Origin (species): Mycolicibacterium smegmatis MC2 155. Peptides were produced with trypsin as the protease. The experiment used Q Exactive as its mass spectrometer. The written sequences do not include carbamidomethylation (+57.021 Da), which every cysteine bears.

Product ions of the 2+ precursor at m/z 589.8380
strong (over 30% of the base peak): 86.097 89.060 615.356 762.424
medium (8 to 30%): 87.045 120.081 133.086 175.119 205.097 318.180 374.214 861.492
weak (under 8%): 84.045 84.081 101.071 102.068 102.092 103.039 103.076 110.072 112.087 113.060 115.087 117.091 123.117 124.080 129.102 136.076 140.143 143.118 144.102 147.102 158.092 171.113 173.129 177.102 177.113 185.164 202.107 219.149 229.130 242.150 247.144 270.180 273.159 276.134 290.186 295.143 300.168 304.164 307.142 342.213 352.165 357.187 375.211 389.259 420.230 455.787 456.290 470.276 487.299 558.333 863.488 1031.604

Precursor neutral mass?
First m/z − 1.00728, then × 2: 1177.661 Da.

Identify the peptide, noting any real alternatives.
FGIVFGALGAAR
Match confidence: 99%
Runners-up: none close

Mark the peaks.
86.097: imm L/I
112.087: imm R-NH3
120.081: imm F
143.118: int(GI-CO)
158.092: y1-NH3
171.113: int(GI)
175.119: y1
177.102: a2
205.097: b2
219.149: int(VF-CO)
229.130: y2-NH3
242.150: int(GAL)
247.144: int(VF)
270.180: int(GIV)
276.134: int(FGA)
290.186: a3
300.168: b3-H2O
304.164: int(VFG)
318.180: b3
357.187: y4-NH3
374.214: y4
470.276: y5-NH3
487.299: y5
558.333: y6
615.356: y7
762.424: y8
861.492: y9
1031.604: y11

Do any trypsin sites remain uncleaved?
No missed sites.

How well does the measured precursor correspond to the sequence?
Computed m/z 589.8377, giving +0.6 ppm error.

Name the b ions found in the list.
b2 and b3.